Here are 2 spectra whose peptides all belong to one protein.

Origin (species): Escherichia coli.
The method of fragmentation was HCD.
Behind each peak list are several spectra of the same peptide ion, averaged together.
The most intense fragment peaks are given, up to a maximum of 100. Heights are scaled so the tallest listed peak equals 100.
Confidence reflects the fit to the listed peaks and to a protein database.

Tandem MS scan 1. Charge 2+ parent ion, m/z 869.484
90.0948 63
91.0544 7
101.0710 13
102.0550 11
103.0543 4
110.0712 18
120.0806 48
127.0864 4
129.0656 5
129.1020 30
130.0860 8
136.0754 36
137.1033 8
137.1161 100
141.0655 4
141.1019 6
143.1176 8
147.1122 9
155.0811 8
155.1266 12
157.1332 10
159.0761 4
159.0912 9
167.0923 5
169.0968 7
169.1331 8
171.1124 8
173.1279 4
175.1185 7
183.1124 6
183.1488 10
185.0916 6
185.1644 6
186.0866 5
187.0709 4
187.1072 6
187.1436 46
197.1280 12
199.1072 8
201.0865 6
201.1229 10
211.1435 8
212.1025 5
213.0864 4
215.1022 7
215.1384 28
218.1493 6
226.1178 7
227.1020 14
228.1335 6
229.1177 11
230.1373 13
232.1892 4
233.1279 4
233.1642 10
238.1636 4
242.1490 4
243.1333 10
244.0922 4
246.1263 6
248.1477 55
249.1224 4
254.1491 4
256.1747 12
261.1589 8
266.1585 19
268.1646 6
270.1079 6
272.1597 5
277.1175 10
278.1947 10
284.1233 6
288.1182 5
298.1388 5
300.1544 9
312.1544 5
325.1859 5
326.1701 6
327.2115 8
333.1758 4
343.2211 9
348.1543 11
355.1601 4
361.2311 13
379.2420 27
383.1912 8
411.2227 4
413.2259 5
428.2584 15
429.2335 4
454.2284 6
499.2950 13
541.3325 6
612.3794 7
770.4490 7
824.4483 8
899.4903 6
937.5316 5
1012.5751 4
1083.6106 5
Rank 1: EK[Label:13C(6)15N(2)]IFEALESALATATK[Label:13C(6)15N(2)] (prob. 0.99)
What each peak is:
m/z 155.1266: y1
m/z 256.1747: y2
m/z 327.2115: y3
m/z 428.2584: y4
m/z 499.2950: y5
m/z 612.3794: y6
m/z 770.4490: y8
m/z 899.4903: y9
m/z 1012.5751: y10
m/z 1083.6106: y11
m/z 266.1585: b2
m/z 379.2420: b3
m/z 137.1161: y1-H2O
m/z 248.1477: b2-H2O
m/z 361.2311: b3-H2O
m/z 102.0550: a1
m/z 238.1636: a2
m/z 254.1491: SAL-H2O internal
m/z 270.1079: ESA-H2O internal
m/z 272.1597: SAL internal
m/z 288.1182: ESA internal
m/z 348.1543: FEA internal
m/z 120.0806: imm(F)

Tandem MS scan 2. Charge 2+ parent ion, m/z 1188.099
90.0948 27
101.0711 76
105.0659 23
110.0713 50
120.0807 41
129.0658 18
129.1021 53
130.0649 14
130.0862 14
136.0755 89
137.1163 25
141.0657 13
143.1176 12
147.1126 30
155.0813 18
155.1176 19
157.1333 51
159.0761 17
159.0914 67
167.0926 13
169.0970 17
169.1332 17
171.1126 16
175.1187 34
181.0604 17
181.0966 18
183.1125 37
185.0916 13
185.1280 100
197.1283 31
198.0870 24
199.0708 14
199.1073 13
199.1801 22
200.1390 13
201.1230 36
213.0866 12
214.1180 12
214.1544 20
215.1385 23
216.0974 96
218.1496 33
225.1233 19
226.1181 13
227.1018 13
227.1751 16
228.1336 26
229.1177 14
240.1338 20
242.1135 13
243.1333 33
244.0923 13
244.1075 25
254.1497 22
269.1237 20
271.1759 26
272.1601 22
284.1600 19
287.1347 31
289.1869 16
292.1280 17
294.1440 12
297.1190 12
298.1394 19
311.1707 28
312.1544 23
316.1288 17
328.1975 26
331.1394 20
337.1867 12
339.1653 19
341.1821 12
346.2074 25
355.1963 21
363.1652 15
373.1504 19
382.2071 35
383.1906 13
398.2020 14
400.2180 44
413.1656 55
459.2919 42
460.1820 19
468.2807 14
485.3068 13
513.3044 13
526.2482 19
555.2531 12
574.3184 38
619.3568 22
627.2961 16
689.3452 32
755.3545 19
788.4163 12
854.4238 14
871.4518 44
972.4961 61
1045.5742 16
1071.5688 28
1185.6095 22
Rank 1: LASQLSGWELNVMT[Carbamidomethyl]VDDLQAK (prob. 0.99)
What each peak is:
m/z 147.1126: y1
m/z 218.1496: y2
m/z 346.2074: y3
m/z 459.2919: y4
m/z 574.3184: y5
m/z 689.3452: y6
m/z 788.4163: y7
m/z 185.1280: b2
m/z 272.1601: b3
m/z 400.2180: b4
m/z 513.3044: b5
m/z 129.1021: y1-H2O
m/z 130.0862: y1-NH3
m/z 200.1390: y2-H2O
m/z 201.1230: y2-NH3
m/z 328.1975: y3-H2O
m/z 254.1497: b3-H2O
m/z 382.2071: b4-H2O
m/z 383.1906: b4-NH3
m/z 157.1333: a2
m/z 485.3068: a5
m/z 269.1237: ASQ-H2O internal
m/z 287.1347: ASQ internal
m/z 331.1394: SGW internal
m/z 373.1504: GWE internal
m/z 460.1820: SGWE internal
m/z 101.0711: imm(Q)
m/z 159.0914: imm(W)

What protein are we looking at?
Transcription termination/antitermination protein NusA (nusA, P0AFF6).

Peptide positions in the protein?
EKIFEALESALATATK (21-36), LASQLSGWELNVMTVDDLQAK (327-347).

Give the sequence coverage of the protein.
In residues: 37 of 495, or 7%.